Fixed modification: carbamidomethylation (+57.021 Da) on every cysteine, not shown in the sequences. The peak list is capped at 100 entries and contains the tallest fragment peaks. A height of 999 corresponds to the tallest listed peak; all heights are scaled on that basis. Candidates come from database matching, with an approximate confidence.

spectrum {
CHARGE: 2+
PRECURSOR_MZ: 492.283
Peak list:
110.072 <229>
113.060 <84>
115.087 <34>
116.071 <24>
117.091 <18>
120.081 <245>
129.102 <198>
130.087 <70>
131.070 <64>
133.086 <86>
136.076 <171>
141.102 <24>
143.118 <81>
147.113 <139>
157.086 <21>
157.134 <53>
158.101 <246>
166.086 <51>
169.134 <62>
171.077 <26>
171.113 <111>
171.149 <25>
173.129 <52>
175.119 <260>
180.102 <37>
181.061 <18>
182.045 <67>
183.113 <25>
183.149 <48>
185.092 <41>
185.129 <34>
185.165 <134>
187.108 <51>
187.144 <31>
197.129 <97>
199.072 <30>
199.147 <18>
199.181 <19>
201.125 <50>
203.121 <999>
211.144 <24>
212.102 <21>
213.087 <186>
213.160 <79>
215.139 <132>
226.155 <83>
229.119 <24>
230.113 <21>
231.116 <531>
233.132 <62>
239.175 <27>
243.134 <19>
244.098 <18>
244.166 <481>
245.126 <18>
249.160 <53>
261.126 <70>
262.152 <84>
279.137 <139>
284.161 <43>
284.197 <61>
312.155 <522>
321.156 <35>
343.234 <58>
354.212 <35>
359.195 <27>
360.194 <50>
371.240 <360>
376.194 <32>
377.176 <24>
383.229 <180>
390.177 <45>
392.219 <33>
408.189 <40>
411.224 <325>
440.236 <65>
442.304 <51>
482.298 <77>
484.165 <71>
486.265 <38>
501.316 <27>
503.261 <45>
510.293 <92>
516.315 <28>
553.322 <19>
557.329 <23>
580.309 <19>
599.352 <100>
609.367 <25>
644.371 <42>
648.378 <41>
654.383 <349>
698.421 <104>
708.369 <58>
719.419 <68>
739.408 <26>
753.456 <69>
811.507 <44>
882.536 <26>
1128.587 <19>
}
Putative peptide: MVVPDVVPK (confidence 99%)
Formula: C45H78N10O12S | Explained intensity: 41% | Cleavages seen: 7 of 8 | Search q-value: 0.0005 | Protein: Protein D2 isoform X1 (LOC118274890, A0A2H1X2Y7) | Location: 39-47 | Measured neutral mass: 982.551 Da | Termini: one end was not made by the enzyme
Annotation: {"y1": 147.11, "y2": 244.17, "y3": 343.23, "y4": 442.30, "y5": 557.33, "y6": 654.38, "y7": 753.46, "b2": 231.12, "y1-H2O": 129.10, "y1-NH3": 130.09, "y2-H2O": 226.16, "a2": 203.12, "int VPD": 312.16, "int VVPD": 411.22}

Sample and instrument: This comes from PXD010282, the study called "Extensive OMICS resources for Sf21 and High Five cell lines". The study's record names Spodoptera frugiperda and Trichoplusia ni. Sample details: strain: Sf21; material: cells; extract: tryptic peptides, high pH reversed-phase prefractionated; method: MaxQuant Andromeda peak list, HCD FTMS. Proteolysis was carried out with trypsin. Multiply charged fragments may be listed at their singly charged m/z, since the data were charge-deconvoluted.